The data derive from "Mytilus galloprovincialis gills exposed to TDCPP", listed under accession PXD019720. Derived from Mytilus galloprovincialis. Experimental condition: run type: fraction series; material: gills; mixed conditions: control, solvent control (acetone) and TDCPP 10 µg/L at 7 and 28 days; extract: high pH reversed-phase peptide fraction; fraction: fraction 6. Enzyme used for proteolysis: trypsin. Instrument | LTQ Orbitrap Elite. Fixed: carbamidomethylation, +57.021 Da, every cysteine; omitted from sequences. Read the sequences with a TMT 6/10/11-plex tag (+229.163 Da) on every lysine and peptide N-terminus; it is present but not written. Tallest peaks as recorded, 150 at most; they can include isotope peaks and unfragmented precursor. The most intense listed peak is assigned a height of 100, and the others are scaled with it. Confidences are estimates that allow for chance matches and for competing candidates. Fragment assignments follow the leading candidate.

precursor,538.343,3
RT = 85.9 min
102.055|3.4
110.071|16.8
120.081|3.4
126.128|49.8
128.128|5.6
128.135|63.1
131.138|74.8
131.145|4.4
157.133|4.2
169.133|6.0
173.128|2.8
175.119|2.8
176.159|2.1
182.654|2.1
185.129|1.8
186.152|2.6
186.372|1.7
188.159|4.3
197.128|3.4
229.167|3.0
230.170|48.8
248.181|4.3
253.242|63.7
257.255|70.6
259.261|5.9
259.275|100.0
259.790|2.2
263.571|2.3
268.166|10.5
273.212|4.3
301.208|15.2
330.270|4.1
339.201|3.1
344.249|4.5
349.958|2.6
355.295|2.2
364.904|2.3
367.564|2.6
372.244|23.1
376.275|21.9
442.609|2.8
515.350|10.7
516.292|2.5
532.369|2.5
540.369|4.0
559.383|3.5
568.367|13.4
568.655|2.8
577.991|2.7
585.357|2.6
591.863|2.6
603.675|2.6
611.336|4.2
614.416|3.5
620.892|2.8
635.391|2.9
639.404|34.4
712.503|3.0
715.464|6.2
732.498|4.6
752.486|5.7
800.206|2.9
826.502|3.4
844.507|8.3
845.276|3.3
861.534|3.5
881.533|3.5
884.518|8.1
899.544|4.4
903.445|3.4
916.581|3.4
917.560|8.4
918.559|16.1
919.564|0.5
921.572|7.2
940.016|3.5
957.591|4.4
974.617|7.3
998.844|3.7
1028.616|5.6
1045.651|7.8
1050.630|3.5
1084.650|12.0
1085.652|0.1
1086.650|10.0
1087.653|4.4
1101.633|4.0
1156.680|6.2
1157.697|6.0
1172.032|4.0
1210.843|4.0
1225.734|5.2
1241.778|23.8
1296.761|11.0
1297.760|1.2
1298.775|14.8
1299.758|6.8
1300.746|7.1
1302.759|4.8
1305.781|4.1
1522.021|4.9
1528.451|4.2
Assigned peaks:
376.275  y1
532.369  y2
732.498  y4
861.534  y5
974.617  y6
1045.651  y7
1241.778  y9
301.208  b1
372.244  b2
568.367  b4
639.404  b5
752.486  b6
881.533  b7
515.350  y2-NH3
614.416  y3-NH3
715.464  y4-NH3
844.507  y5-NH3
957.591  y6-NH3
273.212  a1
344.249  a2
540.369  a4
268.166  APV internal
339.201  APVA internal
611.336  PVAIET internal
102.055  imm(E)
230.170  whole tag
126.128  reporter
128.128  reporter
128.135  reporter
131.138  reporter
131.145  reporter
Proposed sequence: AAPVAIETVRK
Estimated confidence: 0.99
Alternative assignments: -
Molecular formula: C67[13C]8H131N17[15N]2O19; Calculated mass: 1612.0078 Da; Share of listed intensity explained: 47%; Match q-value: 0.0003; Stretches of unproven order: P3-V4, T8-V9